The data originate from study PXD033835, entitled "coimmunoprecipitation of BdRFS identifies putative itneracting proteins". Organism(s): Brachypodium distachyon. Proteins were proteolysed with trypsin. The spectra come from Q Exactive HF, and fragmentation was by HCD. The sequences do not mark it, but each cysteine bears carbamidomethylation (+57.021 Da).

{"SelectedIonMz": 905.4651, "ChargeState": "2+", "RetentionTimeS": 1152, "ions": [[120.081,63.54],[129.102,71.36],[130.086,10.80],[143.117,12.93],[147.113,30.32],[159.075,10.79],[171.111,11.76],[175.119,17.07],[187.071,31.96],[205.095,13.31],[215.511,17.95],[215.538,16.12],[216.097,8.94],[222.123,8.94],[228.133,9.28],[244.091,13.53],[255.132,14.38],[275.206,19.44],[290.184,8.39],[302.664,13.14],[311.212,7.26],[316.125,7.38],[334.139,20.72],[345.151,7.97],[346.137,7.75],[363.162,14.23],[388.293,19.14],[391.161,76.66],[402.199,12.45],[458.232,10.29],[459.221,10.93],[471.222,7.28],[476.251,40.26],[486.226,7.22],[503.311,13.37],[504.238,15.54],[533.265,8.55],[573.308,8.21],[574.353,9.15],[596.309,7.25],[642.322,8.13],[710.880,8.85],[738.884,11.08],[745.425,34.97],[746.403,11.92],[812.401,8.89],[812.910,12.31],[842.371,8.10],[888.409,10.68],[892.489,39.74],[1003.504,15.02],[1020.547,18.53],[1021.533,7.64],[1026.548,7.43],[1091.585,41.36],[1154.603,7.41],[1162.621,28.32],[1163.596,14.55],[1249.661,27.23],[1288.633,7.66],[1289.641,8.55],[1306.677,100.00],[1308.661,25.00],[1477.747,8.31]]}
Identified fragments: imm. F at 120.08, y1-H2O at 129.10, y1-NH3 at 130.09, int. GI-CO at 143.12, y1 at 147.11, a2 at 159.08, int. GI at 171.11, b2 at 187.07, int. FG at 205.10, int. GSA at 216.10, int. GIG at 228.13, y2 at 275.21, b3-H2O at 316.13, b3 at 334.14, y3 at 388.29, b4 at 391.16, a5 at 476.25, b5-H2O at 486.23, y4 at 503.31, b5 at 504.24, y11-NH3²⁺ at 573.31, y5 at 574.35, y15²⁺ at 738.88, y7 at 745.43, y8 at 892.49, y9-NH3 at 1003.50, y9 at 1020.55, y10 at 1091.59, y11 at 1162.62, y12 at 1249.66, y13-NH3 at 1289.64, y13 at 1306.68
Assignment: GEFGIGSAAQFGNADLKK - near certain, 99%
PTMs: none
Formula: C80H124N22O26
Theoretical neutral mass: 1808.9057 Da
Precursor error: +5.5 ppm
Intensity explained: 70%
Bond coverage: 15 of 17
Organism: Brachypodium distachyon